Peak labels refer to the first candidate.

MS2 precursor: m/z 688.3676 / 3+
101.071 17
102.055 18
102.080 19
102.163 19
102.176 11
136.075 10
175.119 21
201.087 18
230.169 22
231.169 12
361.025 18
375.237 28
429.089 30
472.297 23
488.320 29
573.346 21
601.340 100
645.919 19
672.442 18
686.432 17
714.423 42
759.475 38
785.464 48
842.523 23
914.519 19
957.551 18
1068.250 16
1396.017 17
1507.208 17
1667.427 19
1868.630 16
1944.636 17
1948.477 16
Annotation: y1 175.119, y3 375.237, y4 488.320, y6 672.442, y7 759.475, b2 472.297, b3 601.340, b4 714.423, b5 785.464, a3 573.346, a4 686.432, internal-AE 201.087, immonium Q 101.071, immonium E 102.055, intact tag 230.169
Sequence: [+229.1629]-EIEIAEQDM[+15.9949]SALISLR (confidence 99%)
PTMs: a TMT 6/10/11-plex tag on the N-terminus and oxidation on M9
Molecular formula: C85[13C]4H152N21[15N]O31S
Mass error: -0.5 ppm
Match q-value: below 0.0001
From protein: S-adenosylhomocysteine hydrolase-like protein 1 (Ahcyl1, B5DFN2)
Residues: 72-87
Taxon: Rattus norvegicus
Precursor neutral mass: 2062.081 Da
Stretches of unproven order: E1-I2, E6-M9, A11-L12, S14-L15

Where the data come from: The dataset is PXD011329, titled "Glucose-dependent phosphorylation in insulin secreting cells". Origin (species): Rattus norvegicus. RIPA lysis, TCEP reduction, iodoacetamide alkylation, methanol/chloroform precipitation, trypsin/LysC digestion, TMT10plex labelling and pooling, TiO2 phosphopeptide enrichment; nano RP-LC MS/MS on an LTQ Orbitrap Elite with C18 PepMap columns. Recorded for this sample: strain: INS-1E; material: cell lysate; medium: Krebs-Ringer bicarbonate HEPES buffer; multiplexed conditions: high glucose 16.7 mM and low glucose 2.5 mM at 5, 30 and 60 min. For digestion, trypsin was used. MS/MS acquired on LTQ Orbitrap Elite.